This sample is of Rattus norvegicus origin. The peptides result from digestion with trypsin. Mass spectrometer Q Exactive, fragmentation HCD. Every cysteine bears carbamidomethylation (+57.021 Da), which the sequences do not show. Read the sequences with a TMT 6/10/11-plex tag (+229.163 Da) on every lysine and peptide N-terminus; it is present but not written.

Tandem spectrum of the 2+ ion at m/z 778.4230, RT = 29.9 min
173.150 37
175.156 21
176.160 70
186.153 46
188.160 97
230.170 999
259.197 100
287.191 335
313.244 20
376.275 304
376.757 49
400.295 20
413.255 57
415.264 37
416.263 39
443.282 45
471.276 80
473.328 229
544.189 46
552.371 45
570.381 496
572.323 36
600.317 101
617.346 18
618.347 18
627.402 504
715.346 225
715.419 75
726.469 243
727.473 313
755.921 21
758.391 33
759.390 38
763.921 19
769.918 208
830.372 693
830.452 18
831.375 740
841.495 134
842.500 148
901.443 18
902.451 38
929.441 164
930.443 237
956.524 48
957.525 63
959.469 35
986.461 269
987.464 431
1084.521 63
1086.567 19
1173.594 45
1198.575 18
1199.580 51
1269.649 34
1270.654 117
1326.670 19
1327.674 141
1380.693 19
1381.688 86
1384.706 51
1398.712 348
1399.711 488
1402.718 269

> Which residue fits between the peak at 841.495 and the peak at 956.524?
Gap: 115.029 | Match: aspartate (D) | Residue mass: 115.027

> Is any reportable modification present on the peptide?
No modifications to list.

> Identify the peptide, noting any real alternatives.
GPSEDDVGPPK
Est. probability: 0.99
Alternative assignments: none in contention

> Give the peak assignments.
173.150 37 ?
175.156 21 ?
176.160 70 ?
186.153 46 ?
188.160 97 ?
230.170 999 tag ion
259.197 100 a1
287.191 335 b1
313.244 20 ?
376.275 304 y1
376.757 49 ?
400.295 20 ?
413.255 57 ?
415.264 37 ?
416.263 39 ?
443.282 45 a3
471.276 80 b3
473.328 229 y2
544.189 46 internal PSEDD
552.371 45 y3-H2O
570.381 496 y3
572.323 36 a4
600.317 101 b4
617.346 18 ?
618.347 18 ?
627.402 504 y4
715.346 225 b5
715.419 75 ?
726.469 243 y5
727.473 313 ?
755.921 21 ?
758.391 33 ?
759.390 38 ?
763.921 19 ?
769.918 208 ?
830.372 693 b6
830.452 18 ?
831.375 740 b6 iso1
841.495 134 y6
842.500 148 ?
901.443 18 a7
902.451 38 ?
929.441 164 b7
930.443 237 ?
956.524 48 y7
957.525 63 ?
959.469 35 ?
986.461 269 b8
987.464 431 ?
1084.521 63 ?
1086.567 19 ?
1173.594 45 ?
1198.575 18 ?
1199.580 51 ?
1269.649 34 y10
1270.654 117 ?
1326.670 19 ?
1327.674 141 ?
1380.693 19 ?
1381.688 86 ?
1384.706 51 ?
1398.712 348 ?
1399.711 488 ?
1402.718 269 ?